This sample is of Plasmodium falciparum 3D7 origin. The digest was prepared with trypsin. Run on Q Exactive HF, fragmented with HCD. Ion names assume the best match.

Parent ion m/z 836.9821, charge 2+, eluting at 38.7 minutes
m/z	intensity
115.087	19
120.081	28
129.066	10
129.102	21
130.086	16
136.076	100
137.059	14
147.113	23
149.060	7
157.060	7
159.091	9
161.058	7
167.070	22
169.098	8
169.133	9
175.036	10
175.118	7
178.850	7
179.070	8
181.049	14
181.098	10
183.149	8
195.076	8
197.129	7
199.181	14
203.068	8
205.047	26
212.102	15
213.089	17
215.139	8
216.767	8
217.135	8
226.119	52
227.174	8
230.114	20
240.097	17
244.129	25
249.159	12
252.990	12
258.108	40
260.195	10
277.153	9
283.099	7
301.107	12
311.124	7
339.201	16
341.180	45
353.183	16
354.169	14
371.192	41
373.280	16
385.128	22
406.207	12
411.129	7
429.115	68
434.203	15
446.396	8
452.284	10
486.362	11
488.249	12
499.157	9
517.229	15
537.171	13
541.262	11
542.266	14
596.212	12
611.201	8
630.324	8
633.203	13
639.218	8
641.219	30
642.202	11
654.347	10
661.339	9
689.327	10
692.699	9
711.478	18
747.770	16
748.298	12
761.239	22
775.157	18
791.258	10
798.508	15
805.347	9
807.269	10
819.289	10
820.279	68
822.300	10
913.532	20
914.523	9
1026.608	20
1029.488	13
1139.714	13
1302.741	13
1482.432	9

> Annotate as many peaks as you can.
  147.11 y1
  260.20 y2
  373.28 y3
  486.36 y4
  711.48 y6
  798.51 y7
  913.53 y8
  1026.61 y9
  1139.71 y10
  258.11 b2
  371.19 b3
  129.10 y1-H2O
  130.09 y1-NH3
  240.10 b2-H2O
  353.18 b3-H2O
  354.17 b3-NH3
  517.23 b4-NH3
  230.11 a2
  339.20 int PQI
  452.28 int PQIL
  136.08 imm(Y)

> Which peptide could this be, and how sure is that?
QELYLLDSPQILLK
Confidence: 0.99

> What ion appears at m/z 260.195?
m/z 260.195 is labelled y2, which refers to the last 2 residues (LK), charge 1+.

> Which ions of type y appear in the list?
y1, y2, y3, y4, y6, y7, y8, y9 and y10.

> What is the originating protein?
Nuclear protein localization protein 4, putative (PF3D7_0507700, Q8I426), residues 43 to 56.